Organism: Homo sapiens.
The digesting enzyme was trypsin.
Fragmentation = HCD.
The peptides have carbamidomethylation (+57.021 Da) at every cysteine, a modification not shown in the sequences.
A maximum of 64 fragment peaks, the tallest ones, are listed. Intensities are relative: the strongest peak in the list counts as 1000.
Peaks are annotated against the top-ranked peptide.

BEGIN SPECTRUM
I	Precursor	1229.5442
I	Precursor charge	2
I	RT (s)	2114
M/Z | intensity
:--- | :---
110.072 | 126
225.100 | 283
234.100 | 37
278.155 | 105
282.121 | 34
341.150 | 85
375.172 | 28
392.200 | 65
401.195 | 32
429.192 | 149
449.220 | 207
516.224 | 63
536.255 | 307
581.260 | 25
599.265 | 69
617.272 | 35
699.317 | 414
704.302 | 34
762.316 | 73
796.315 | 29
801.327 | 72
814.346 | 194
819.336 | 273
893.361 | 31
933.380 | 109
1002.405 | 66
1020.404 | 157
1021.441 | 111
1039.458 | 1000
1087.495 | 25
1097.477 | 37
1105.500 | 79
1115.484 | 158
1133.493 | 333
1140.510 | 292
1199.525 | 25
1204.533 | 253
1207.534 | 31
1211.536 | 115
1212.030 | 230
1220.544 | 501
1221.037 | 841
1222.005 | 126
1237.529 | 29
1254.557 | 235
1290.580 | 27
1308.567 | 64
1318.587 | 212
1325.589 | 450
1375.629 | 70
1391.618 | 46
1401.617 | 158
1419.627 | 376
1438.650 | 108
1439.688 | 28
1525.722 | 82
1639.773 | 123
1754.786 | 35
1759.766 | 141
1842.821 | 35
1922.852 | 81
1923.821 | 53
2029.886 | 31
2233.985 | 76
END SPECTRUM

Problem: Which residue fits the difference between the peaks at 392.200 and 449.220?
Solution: Spacing 57.020 -> glycine (G), residue mass 57.021.

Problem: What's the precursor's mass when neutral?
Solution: 2457.074 Da, where the mass equals 2 times (m/z − 1.00728).

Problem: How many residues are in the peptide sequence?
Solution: Residue count: 23.

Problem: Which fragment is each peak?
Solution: immonium H (110.072), b2 (225.100), y2 (278.155), b3 (282.121), internal-PQD (341.150), y3-NH3 (375.172), y3 (392.200), a4 (401.195), b4 (429.192), y4 (449.220), b5 (516.224), y5 (536.255), b6-H2O (599.265), b6 (617.272), y6 (699.317), b7 (704.302), b8-H2O (801.327), y7 (814.346), b8 (819.336), b9 (933.380), b10-H2O (1002.405), b10 (1020.404), y9-H2O (1021.441), y9 (1039.458), a11 (1105.500), b11-H2O (1115.484), b11 (1133.493), y10 (1140.510), b12 (1204.533), p-H2O++ (1220.544), p-NH3++ (1221.037), y11-NH3 (1237.529), y11 (1254.557), a13 (1290.580), y12-NH3 (1308.567), b13 (1318.587), y12 (1325.589), b14-H2O (1401.617), b14 (1419.627), y14 (1525.722), y15 (1639.773), y16 (1754.786), b17 (1759.766), b18 (1922.852), y19 (2029.886), y21 (2233.985)

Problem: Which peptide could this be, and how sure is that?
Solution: HSGFSTSDNSIANTPQDYSGNMK (high, 99%)

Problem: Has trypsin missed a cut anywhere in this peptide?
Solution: There are none.

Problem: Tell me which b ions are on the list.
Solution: b2, b3, b4, b5, b6, b7, b8, b9, b10, b11, b12, b13, b14, b17 and b18.

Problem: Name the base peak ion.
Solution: m/z 1039.458 is identified as y9, representing the last 9 residues (PQDYSGNMK), charge 1+.